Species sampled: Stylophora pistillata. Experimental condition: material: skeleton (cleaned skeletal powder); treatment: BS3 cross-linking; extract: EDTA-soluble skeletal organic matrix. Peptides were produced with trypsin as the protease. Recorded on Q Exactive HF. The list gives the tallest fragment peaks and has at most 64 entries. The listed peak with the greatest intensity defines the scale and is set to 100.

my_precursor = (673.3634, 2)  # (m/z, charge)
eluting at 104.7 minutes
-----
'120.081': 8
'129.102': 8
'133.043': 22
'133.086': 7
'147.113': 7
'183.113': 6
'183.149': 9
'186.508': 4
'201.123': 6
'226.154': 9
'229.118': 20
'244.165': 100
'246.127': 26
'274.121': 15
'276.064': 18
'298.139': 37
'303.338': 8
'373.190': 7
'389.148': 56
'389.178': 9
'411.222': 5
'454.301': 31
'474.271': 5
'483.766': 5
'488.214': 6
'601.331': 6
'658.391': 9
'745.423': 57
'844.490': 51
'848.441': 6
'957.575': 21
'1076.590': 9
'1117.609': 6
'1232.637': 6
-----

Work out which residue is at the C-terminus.
Lysine, K.

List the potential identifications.
LDC(+57.02)LVSGFPIPK
Confidence in the match: very strong

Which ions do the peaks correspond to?
y1: 147.113
y2: 244.165
y4: 454.301
y6: 658.391
y7: 745.423
y8: 844.490
y9: 957.575
y10: 1117.609
y11: 1232.637
b2: 229.118
b3: 389.148
y1-H2O: 129.102
y2-H2O: 226.154
a2: 201.123
internal C(+57.02)L-CO: 246.127
internal C(+57.02)L: 274.121
internal DC(+57.02): 276.064
internal C(+57.02)LV: 373.190
internal DC(+57.02)LV: 488.214
immonium F: 120.081
immonium C(cam): 133.043